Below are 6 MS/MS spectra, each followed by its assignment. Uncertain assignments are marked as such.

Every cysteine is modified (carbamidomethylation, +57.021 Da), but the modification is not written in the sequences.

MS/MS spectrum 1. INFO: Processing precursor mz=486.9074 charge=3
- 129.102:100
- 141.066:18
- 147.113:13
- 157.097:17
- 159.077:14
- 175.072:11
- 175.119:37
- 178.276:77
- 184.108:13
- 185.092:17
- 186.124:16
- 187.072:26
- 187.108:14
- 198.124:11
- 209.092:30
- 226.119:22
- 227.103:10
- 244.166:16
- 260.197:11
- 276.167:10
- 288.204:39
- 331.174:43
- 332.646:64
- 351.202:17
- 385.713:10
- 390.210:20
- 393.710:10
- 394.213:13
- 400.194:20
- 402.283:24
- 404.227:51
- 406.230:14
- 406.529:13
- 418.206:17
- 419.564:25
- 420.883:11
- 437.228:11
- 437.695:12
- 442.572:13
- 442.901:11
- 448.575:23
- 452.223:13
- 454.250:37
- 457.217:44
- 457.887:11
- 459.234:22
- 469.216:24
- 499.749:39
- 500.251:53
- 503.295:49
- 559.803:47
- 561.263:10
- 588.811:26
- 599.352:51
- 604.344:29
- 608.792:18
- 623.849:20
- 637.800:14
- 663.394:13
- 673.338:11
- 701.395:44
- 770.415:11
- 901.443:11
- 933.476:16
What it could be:
#1 NKGKYS(ph)PTVQTR [0.99]
Mass error: -1.7 ppm
Fragment matches: [(175.12, "y1+"), (226.12, "b2-NH3+"), (276.17, "y2+"), (351.20, "y6++"), (385.71, "y7-H3PO4++"), (404.23, "y3+"), (454.25, "precursor-H3PO4+++"), (503.30, "y4+"), (559.80, "y10-H3PO4++"), (604.34, "y5+"), (608.79, "y10++"), (623.85, "y11-H3PO4++"), (701.40, "y6+"), (770.42, "y7-H3PO4+"), (933.48, "y8-H3PO4+")]

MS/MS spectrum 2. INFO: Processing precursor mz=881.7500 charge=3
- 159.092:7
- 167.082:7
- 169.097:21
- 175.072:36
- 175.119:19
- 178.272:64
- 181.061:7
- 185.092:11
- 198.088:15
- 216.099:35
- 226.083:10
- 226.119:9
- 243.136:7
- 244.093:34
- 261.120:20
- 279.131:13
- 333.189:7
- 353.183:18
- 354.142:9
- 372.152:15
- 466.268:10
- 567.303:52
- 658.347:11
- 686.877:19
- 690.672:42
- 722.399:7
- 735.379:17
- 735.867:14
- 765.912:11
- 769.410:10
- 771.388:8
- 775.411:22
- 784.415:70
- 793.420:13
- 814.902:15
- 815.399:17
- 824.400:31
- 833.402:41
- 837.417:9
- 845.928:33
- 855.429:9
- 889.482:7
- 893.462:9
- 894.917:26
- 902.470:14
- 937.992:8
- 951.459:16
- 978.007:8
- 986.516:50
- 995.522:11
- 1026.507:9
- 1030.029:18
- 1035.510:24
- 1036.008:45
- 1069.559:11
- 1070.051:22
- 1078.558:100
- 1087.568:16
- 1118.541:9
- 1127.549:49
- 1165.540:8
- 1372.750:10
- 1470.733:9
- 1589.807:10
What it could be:
#1 SSSQPSPAICSAPATLTPRS(ph)PHASR [0.85]
#2 SSSQPSPAICSAPATLT(ph)PRSPHASR [0.10]
The site of the modification is ambiguous.
Mass error: +0.4 ppm
Fragment matches (top candidate): [(167.08, "int. PS-H2O"), (169.10, "int. PA"), (175.07, "b2+"), (175.12, "y1+"), (185.09, "int. PS"), (198.09, "int. SQ-H2O"), (216.10, "int. SQ"), (226.12, "int. QP"), (244.09, "b3-H2O+"), (333.19, "y3+"), (353.18, "int. PSPA"), (372.15, "b4-H2O+"), (466.27, "int. PSPAI"), (567.30, "y5+"), (686.88, "y13-H3PO4++"), (722.40, "y14-H3PO4++"), (735.87, "y13++"), (765.91, "y15-H3PO4++"), (771.39, "y14++"), (814.90, "y15++"), (815.40, "y15++ iso1"), (837.42, "b9-H2O+"), (845.93, "y16-H3PO4++"), (855.43, "b9+"), (889.48, "y8-H3PO4+"), (894.92, "y16++"), (902.47, "y17-H3PO4++"), (937.99, "y18-H3PO4++"), (951.46, "y17++"), (986.52, "y19-H3PO4++"), (1026.51, "y19-H2O++"), (1030.03, "y20-H3PO4++"), (1035.51, "y19++"), (1036.01, "y19++ iso1"), (1078.56, "y21-H3PO4++"), (1118.54, "y21-H2O++"), (1127.55, "y21++"), (1372.75, "y13-H3PO4+"), (1470.73, "y13+")]

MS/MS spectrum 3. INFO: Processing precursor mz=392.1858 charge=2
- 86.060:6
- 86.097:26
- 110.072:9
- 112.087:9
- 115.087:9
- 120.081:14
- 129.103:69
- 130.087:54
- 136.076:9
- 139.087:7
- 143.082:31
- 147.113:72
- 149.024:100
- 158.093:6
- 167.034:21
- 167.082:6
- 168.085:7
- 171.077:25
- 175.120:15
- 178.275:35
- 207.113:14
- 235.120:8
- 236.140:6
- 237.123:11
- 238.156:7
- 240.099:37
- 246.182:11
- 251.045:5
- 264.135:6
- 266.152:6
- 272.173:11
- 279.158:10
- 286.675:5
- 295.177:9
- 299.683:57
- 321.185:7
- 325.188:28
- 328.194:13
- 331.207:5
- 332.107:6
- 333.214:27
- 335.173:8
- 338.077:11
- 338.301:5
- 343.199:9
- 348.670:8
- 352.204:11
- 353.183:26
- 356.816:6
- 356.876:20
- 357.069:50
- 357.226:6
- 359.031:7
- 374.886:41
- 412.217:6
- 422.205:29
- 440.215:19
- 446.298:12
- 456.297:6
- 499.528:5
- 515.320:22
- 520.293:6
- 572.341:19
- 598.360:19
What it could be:
#1 S(ph)TVTPAK [0.50]
#2 ST(ph)VTPAK [0.40]
The site of the modification is ambiguous.
Fragment matches (top candidate): [(129.10, "y1-H2O+"), (130.09, "y1-NH3+"), (147.11, "y1+"), (171.08, "b2-H3PO4+"), (251.05, "b2-H2O+"), (299.68, "y6-H2O++"), (343.20, "precursor-H3PO4++"), (515.32, "y5+"), (598.36, "y6-H2O+")]

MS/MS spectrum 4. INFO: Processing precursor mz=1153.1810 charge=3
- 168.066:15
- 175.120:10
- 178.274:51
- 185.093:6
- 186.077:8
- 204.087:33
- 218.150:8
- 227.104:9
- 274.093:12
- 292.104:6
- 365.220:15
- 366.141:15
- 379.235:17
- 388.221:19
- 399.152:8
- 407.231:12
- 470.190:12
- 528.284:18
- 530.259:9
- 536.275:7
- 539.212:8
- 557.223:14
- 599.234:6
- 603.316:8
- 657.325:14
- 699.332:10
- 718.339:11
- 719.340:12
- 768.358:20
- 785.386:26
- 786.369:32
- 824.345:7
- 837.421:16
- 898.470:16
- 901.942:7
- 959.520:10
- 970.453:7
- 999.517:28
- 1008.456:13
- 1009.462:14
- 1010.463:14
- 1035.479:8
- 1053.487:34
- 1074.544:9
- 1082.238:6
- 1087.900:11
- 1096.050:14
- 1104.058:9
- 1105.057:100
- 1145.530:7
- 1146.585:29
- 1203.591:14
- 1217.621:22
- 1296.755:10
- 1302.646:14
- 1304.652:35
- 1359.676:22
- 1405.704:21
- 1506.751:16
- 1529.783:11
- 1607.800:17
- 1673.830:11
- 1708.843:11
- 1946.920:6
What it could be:
#1 KTPEGDASPST(ph)PEENETTTTSAFTIQEYFAK [0.90]
Mass error: +2.3 ppm
Fragment matches: [(218.15, "y2+"), (365.22, "y3+"), (399.15, "int. PEGD"), (470.19, "int. PEEN"), (528.28, "y4+"), (557.22, "int. PEGDAS"), (599.23, "int. PEENE"), (657.33, "y5+"), (699.33, "b7+"), (768.36, "b8-H2O+"), (785.39, "y6+"), (786.37, "b8+"), (898.47, "y7+"), (970.45, "b10+"), (999.52, "y8+"), (1053.49, "b11-H3PO4+"), (1145.53, "y20-NH3++"), (1146.59, "y9+"), (1217.62, "y10+"), (1304.65, "y11+"), (1405.70, "y12+"), (1506.75, "y13+"), (1607.80, "y14+"), (1708.84, "y15+")]

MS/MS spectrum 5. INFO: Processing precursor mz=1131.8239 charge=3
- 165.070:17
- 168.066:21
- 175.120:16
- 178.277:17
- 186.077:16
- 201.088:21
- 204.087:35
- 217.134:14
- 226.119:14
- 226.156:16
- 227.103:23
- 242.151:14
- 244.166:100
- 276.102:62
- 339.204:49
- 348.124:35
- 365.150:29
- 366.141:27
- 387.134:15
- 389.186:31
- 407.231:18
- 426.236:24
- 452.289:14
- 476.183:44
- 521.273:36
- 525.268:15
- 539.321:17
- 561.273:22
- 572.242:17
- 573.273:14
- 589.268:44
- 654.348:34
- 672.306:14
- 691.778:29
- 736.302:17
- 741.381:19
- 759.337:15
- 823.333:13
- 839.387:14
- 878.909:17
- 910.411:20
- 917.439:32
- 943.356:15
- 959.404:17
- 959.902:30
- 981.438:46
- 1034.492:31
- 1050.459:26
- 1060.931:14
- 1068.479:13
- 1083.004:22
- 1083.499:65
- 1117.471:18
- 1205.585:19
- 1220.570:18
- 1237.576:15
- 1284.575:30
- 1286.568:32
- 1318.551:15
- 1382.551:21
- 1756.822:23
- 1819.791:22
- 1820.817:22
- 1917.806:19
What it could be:
#1 AEM(ox)QLM(ox)SPLQISDPFGSFPHS(ph)PTM(ox)DNYPK [0.98]
Mass error: +1.7 ppm
Fragment matches: [(201.09, "b2+"), (226.16, "y2-H2O+"), (244.17, "y2+"), (339.20, "int. PLQ"), (348.12, "b3+"), (389.19, "int. M(ox)QL"), (407.23, "y3+"), (426.24, "int. SPLQ"), (452.29, "int. PLQI"), (476.18, "b4+"), (521.27, "y4+"), (525.27, "b5-CH4SO+"), (539.32, "int. PLQIS"), (561.27, "a5+"), (572.24, "b5-NH3+"), (589.27, "b5+"), (654.35, "int. PLQISD"), (672.31, "b6-CH4SO+"), (691.78, "y11++"), (736.30, "b6+"), (759.34, "b7-CH4SO+"), (823.33, "b7+"), (910.41, "y16-H3PO4++"), (917.44, "y8-CH4SO+"), (959.40, "y16++"), (959.90, "y16++ iso1"), (981.44, "y8+"), (1050.46, "y9-H3PO4+"), (1284.58, "y11-H3PO4+"), (1318.55, "y11-CH4SO+"), (1382.55, "y11+"), (1917.81, "y16+")]

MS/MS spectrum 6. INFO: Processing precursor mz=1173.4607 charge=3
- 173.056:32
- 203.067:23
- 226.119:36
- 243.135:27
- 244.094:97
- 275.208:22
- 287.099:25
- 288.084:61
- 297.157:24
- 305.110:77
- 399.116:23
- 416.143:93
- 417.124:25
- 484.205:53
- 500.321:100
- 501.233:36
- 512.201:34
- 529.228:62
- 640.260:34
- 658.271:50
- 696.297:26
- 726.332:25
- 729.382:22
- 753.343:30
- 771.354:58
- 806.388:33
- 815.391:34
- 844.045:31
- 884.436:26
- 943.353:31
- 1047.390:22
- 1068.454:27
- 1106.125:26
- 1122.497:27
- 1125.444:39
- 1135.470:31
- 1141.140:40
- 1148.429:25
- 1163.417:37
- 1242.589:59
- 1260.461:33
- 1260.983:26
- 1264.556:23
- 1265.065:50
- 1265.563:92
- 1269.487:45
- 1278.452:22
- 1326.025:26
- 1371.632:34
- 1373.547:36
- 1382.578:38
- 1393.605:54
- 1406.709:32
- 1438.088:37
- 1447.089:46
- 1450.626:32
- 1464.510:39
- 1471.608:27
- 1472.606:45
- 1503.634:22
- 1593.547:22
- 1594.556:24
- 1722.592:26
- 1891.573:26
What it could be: no reliable match

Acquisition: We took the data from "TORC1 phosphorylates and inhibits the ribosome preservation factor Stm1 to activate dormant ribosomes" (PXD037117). The study's record names Saccharomyces cerevisiae and Homo sapiens. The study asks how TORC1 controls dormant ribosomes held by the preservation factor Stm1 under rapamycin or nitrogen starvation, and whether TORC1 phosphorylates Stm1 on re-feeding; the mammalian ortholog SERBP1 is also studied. The instrument in this experiment was Orbitrap Fusion Lumos.